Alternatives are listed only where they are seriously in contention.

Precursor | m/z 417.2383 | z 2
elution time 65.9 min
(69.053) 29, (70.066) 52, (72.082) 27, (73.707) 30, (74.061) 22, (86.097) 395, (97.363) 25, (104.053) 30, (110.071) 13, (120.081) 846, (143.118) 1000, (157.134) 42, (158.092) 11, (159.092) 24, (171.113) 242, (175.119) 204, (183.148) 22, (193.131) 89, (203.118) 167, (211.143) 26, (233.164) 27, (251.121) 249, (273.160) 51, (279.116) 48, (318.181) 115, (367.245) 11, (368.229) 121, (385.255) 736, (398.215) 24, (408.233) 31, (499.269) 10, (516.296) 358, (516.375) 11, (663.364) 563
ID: GLFMPLR - secure, 99%
Mods: none
Formula: C39H64N10O8S
Monoisotopic mass: 832.4629 Da
Bonds covered: 4 of 6
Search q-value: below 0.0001
Species: Paracoccus denitrificans
Order not shown by the fragments: G1-L2, P5-L6
Marked peaks:
  175.119 y1 +R
  385.255 y3 +PL
  516.296 y4 +M
  663.364 y5 +F
  171.113 b2 +GL
  318.181 b3 +F
  158.092 y1-NH3
  367.245 y3-H2O
  368.229 y3-NH3
  499.269 y4-NH3
  143.118 a2
  408.233 precursor-H2O++
  183.148 int PL-CO
  211.143 int PL
  251.121 int FM-CO
  279.116 int FM
  70.066 Imm-P
  86.097 Imm-L/I
  104.053 Imm-M
  120.081 Imm-F

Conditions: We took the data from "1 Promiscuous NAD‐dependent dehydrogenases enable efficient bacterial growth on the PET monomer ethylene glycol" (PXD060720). The sample was prepared from Paracoccus denitrificans SD1. Sample details: material: cells. For digestion, trypsin was used. Acquisition: HCD on Orbitrap Exploris 480.